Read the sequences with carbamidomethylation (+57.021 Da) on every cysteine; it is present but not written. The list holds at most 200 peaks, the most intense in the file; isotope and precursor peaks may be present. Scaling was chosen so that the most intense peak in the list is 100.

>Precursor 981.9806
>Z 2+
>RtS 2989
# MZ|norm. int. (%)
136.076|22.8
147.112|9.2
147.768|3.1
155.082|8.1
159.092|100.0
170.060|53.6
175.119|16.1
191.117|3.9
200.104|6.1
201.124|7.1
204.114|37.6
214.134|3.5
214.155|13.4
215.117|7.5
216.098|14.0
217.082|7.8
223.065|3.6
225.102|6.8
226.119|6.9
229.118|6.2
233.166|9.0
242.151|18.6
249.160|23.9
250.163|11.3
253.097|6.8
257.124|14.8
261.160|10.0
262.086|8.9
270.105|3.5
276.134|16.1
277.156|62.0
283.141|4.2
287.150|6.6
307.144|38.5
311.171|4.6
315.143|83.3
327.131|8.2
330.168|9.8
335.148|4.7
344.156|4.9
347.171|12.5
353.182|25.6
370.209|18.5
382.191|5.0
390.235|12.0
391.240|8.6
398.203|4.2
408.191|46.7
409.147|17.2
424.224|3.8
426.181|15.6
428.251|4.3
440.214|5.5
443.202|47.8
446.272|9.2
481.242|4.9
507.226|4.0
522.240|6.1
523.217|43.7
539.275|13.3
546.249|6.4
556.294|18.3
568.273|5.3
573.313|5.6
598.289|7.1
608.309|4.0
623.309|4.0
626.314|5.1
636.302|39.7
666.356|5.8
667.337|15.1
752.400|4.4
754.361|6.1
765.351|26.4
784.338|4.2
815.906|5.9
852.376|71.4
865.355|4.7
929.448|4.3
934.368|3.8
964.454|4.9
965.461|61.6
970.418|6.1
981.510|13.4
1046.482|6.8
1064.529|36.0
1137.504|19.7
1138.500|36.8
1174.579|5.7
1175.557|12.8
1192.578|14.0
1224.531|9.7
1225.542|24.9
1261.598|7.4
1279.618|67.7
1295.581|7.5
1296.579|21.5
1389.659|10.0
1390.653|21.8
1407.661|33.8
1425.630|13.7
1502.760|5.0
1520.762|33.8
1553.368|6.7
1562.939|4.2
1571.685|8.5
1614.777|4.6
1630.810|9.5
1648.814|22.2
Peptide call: WQQLQSQVLSELDTCK, probability 99%
Mods: only the fixed ones
Calculated mass: 1961.9517 Da
Precursor mass error: -2.6 ppm
Intensity explained: 56%
Bonds covered: 14 of 15
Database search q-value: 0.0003
Organism: Canis lupus
Neutral mass: 1961.947 Da
Residues whose order the peaks leave open: W1-Q2
Fragment annotation:
ion	m/z
immonium W	159.092
b2	315.143
y7	852.376
y11	1279.618
y8	965.461
b3	443.202
y3	408.191
y4	523.217
y5	636.302
y2	307.144
y9	1064.529
y13	1520.762
y6	765.351
y14	1648.814
y12-NH3	1390.653
internal QL	242.151
internal QQL	370.209
b4	556.294
b3-NH3	426.181
internal QQ	257.124
internal QS	216.098
y10	1192.578
internal QL-CO	214.155
y10-NH3	1175.557
y12-H2O	1389.659
internal LSE	330.168
y14-H2O	1630.810
y1	147.112
internal TC	262.086
internal SE	217.082
y11-H2O	1261.598
internal LS	201.124
a2	287.150
internal LD	229.118
y14-H2O++	815.906
y10-H2O	1174.579
y13-H2O	1502.760
internal QSQ	344.156
internal SQVL	428.251

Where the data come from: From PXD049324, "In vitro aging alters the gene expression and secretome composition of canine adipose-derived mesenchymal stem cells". The analysed material came from Canis lupus familiaris. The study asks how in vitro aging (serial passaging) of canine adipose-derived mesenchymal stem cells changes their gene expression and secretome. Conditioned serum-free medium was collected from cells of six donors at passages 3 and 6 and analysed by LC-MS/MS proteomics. Sample details: strain: adipose-derived mesenchymal stem cells; material: secretome (conditioned culture medium); health: healthy donor; medium: serum-free DMEM low glucose, 48 h; extract: TCA/deoxycholate protein precipitation, trypsin digest. Protease: trypsin. Note that the instrument was Q Exactive Plus.